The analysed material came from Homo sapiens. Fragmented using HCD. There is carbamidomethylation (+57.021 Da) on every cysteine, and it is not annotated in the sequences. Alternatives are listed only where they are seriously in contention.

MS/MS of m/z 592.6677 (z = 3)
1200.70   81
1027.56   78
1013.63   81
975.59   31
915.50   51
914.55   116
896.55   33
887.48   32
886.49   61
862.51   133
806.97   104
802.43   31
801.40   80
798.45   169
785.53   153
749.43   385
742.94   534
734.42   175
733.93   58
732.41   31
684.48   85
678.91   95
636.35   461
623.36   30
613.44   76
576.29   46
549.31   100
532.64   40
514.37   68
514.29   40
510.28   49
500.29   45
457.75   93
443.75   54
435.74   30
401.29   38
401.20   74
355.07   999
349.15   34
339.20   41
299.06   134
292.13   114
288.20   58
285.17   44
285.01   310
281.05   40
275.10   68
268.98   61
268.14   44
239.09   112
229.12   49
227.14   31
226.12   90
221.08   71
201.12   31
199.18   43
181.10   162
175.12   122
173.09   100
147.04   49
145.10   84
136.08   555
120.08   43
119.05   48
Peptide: YQQRPQLLISNFIR, 99%
Modified residues: none
Elemental formula: C81H130N24O21
Monoisotopic mass: 1774.9842 Da
Precursor mass error: -1.7 ppm
Share of listed intensity explained: 54%
Backbone bonds with an ion: 11 of 13
Protein: Uridine phosphorylase 2 (UPP2, O95045)
Organism: Homo sapiens
Peak annotations:
1200.70   81 y10
1027.56   78 b8
1013.63   81 ?
975.59   31 y8
915.50   51 ?
914.55   116 ?
896.55   33 ?
887.48   32 ?
886.49   61 ?
862.51   133 y7
806.97   104 y13++
802.43   31 ?
801.40   80 b6
798.45   169 y13-NH3++
785.53   153 ?
749.43   385 y6
742.94   534 y12++
734.42   175 y12-NH3++
733.93   58 y12-H2O++
732.41   31 y6-NH3
684.48   85 ?
678.91   95 y11++
636.35   461 y5
623.36   30 ?
613.44   76 ?
576.29   46 b4
549.31   100 y4
532.64   40 ?
514.37   68 ?
514.29   40 b8++
510.28   49 int(QQRP)
500.29   45 ?
457.75   93 b7++
443.75   54 ?
435.74   30 ?
401.29   38 ?
401.20   74 b6++
355.07   999 ?
349.15   34 int(SNF)
339.20   41 int(PQL)
299.06   134 ?
292.13   114 b2
288.20   58 y2
285.17   44 int(QR)
285.01   310 ?
281.05   40 ?
275.10   68 b2-NH3
268.98   61 ?
268.14   44 ?
239.09   112 ?
229.12   49 ?
227.14   31 ?
226.12   90 int(PQ)
221.08   71 ?
201.12   31 int(IS)
199.18   43 ?
181.10   162 ?
175.12   122 y1
173.09   100 ?
147.04   49 ?
145.10   84 ?
136.08   555 imm Y
120.08   43 imm F
119.05   48 ?